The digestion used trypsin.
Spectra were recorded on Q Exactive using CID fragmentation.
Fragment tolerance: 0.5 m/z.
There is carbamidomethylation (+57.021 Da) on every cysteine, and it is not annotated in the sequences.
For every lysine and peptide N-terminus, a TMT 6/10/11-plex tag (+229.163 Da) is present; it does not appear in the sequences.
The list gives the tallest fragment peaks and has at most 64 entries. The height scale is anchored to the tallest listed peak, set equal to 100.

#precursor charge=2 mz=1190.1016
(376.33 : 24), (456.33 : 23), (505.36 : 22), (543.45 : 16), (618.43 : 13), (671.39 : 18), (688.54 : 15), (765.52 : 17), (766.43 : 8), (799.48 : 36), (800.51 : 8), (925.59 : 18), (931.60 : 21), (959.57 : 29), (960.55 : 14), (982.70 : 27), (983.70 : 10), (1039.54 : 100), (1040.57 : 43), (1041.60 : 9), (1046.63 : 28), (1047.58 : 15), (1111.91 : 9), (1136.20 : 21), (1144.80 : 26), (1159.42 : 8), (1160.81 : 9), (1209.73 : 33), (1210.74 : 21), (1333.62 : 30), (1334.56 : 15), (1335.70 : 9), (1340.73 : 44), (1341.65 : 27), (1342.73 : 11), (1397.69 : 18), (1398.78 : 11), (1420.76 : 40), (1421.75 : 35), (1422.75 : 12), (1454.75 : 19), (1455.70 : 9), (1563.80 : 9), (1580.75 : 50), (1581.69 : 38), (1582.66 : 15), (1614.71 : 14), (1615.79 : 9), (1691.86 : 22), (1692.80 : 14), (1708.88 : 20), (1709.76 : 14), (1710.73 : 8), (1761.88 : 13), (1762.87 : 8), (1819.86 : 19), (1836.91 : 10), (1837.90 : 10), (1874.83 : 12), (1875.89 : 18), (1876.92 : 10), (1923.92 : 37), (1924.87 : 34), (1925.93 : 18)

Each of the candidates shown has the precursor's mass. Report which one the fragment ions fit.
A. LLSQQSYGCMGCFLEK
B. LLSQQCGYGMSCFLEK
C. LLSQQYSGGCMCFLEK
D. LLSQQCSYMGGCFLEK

D
In terms of matched b and y ions, the counts are 19 for A, 19 for B, 17 for C and 26 for D.

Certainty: 99%
Labelled peaks: 376.33 -> y1 | 456.33 -> b2 | 505.36 -> y2 | 543.45 -> b3 | 618.43 -> y3 | 671.39 -> b4 | 765.52 -> y4 | 766.43 -> y4 isotope | 799.48 -> b5 | 800.51 -> b5 isotope | 925.59 -> y5 | 931.60 -> a6 | 959.57 -> b6 | 960.55 -> b6 isotope | 982.70 -> y6 | 983.70 -> y6 isotope | 1039.54 -> y7 | 1040.57 -> y7 isotope | 1046.63 -> b7 | 1047.58 -> b7 isotope | 1209.73 -> b8 | 1210.74 -> b8 isotope | 1333.62 -> y9 | 1334.56 -> y9 isotope | 1340.73 -> b9 | 1341.65 -> b9 isotope | 1397.69 -> b10 | 1398.78 -> b10 isotope | 1420.76 -> y10 | 1421.75 -> y10 isotope | 1454.75 -> b11 | 1455.70 -> b11 isotope | 1563.80 -> y11-NH3 | 1580.75 -> y11 | 1581.69 -> y11 isotope | 1614.71 -> b12 | 1615.79 -> b12 isotope | 1691.86 -> y12-NH3 | 1692.80 -> y12-NH3 isotope | 1708.88 -> y12 | 1709.76 -> y12 isotope | 1761.88 -> b13 | 1762.87 -> b13 isotope | 1819.86 -> y13-NH3 | 1836.91 -> y13 | 1837.90 -> y13 isotope | 1874.83 -> b14 | 1923.92 -> y14 | 1924.87 -> y14 isotope